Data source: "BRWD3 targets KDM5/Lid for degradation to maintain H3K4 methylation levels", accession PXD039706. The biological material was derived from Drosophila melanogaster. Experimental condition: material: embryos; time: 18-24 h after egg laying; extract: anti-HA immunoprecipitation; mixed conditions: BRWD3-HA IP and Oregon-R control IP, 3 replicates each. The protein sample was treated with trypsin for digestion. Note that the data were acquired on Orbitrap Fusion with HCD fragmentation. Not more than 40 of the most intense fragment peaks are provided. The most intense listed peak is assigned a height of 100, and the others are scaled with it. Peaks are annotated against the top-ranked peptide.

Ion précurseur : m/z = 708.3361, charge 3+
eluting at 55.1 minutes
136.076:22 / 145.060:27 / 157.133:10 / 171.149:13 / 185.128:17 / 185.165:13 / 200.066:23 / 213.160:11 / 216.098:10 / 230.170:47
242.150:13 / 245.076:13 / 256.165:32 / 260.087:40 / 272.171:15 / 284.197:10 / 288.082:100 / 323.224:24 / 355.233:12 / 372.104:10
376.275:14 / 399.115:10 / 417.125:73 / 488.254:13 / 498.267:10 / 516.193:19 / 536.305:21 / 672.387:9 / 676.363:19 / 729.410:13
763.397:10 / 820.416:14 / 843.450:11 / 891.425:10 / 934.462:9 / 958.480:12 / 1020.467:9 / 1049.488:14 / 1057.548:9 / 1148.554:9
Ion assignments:
272.171: y(2) +PR
498.267: y(4) +PE
891.425: b(6)
1020.467: b(7) +E
136.076: imm Y
230.170: cleaved tag
Candidate: (tmt)-SQTTEDEYEDVVPEPR (90%)
Chemical formula: C87[13C]4H140N21[15N]O36 | Calculated mass: 2121.9905 Da | Share of listed intensity explained: 15% | Cleavages seen: 4 of 15 | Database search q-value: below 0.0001 | Residues whose order the peaks leave open: S1-D6, Y8-V12, P13-E14, P15-R16